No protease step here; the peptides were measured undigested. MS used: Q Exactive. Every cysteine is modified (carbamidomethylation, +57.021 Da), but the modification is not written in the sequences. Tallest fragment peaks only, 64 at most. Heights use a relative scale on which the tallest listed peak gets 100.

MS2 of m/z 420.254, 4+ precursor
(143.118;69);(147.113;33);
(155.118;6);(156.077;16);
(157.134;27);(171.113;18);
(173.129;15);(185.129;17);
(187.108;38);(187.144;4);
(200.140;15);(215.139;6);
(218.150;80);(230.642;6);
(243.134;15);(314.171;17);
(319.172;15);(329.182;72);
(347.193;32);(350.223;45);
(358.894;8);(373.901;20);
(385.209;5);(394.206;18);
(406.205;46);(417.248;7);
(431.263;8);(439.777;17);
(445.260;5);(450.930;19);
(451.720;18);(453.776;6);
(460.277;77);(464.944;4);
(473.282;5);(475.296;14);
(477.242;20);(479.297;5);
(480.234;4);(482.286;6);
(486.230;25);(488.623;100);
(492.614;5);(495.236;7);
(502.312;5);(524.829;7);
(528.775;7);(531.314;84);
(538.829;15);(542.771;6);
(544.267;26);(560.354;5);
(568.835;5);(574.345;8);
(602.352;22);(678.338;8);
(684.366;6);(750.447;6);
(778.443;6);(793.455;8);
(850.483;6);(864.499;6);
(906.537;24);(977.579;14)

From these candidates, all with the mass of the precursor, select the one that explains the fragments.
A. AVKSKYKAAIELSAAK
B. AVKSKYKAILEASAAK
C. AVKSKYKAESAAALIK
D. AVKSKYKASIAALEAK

Candidate D, AVKSKYKASIAALEAK.

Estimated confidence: 99%
Fragment assignments: 143.118 (a2); 147.113 (y1); 157.134 (internal IA-CO); 171.113 (b2); 185.129 (internal IA); 200.140 (y2-H2O); 215.139 (internal LE-CO); 218.150 (y2); 230.642 (y4++); 243.134 (internal LE); 314.171 (internal ALE); 329.182 (y3-H2O); 347.193 (y3); 385.209 (internal AALE); 460.277 (y4); 473.282 (b9-H2O++); 482.286 (b9++); 531.314 (y5); 538.829 (b10++); 574.345 (b11++); 602.352 (y6)